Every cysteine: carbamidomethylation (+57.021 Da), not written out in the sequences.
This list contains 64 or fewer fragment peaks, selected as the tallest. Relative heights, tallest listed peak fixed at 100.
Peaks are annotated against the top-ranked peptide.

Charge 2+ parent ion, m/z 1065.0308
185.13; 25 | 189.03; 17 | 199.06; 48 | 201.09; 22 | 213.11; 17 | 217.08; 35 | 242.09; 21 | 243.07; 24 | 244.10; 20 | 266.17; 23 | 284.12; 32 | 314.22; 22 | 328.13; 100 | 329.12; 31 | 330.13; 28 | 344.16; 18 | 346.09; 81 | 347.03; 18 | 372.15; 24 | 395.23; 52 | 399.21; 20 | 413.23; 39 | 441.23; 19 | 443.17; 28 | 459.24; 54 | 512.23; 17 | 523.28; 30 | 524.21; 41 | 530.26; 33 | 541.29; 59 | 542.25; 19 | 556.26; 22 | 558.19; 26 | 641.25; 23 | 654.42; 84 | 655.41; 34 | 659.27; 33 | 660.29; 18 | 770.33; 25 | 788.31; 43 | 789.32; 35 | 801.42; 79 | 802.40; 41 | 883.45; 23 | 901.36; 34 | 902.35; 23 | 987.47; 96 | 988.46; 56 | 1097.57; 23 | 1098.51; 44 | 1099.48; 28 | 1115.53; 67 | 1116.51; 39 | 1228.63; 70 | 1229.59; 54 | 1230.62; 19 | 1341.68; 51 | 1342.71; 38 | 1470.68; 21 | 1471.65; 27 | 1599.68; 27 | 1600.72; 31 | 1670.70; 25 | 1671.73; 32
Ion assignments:
- 328.13: b3-18
- 987.47: y7
- 654.42: y5
- 346.09: b3
- 801.42: y6
- 1228.63: y9
- 1115.53: y8
- 541.29: y4
- 988.46: y7 iso1
- 1229.59: y9 iso1
- 459.24: b4
- 395.23: y3-18
- 1341.68: y10
- 199.06: b2-18
- 788.31: b7
- 524.21: y4-17
- 802.40: y6 iso1
- 413.23: y3
- 1116.51: y8 iso1
- 1342.71: y10 iso1
- 217.08: b2
- 901.36: b8
- 655.41: y5 iso1
- 659.27: b6
- 530.26: b5
- 1671.73: y13 iso1
- 284.12: y2
- 1600.72: y12 iso1
- 523.28: y4-18
- 1599.68: y12
- 558.19: y8^2+
- 770.33: b7-18
- 1670.70: y13
- 641.25: b6-18
- 266.17: y2-18
- 902.35: b8 iso1
- 1097.57: y8-18
- 883.45: b8-18 or y14-18^2+
- 1470.68: y11
- 441.23: b4-18
- 542.25: y4 iso1
- 660.29: b6 iso1
- 189.03: a2
- 512.23: b5-18
Top hit: DTELAEELLQWFLQEEK[+8.0142] (prob. 99%)
Mods: a heavy SILAC label on K17; Elemental formula: C90[13C]6H145N19[15N]2O33; Theoretical neutral mass: 2128.0456 Da; Protein's organism: Homo sapiens; Observed mass: 2128.047 Da; Order not fixed by the main ion series: D1-T2, E16-K17

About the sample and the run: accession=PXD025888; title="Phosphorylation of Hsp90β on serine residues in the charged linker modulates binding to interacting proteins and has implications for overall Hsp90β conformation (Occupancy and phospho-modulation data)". The origin of the sample is Homo sapiens. Mass spectrometer: Orbitrap Fusion. Fragment m/z values are accurate only to about 0.5.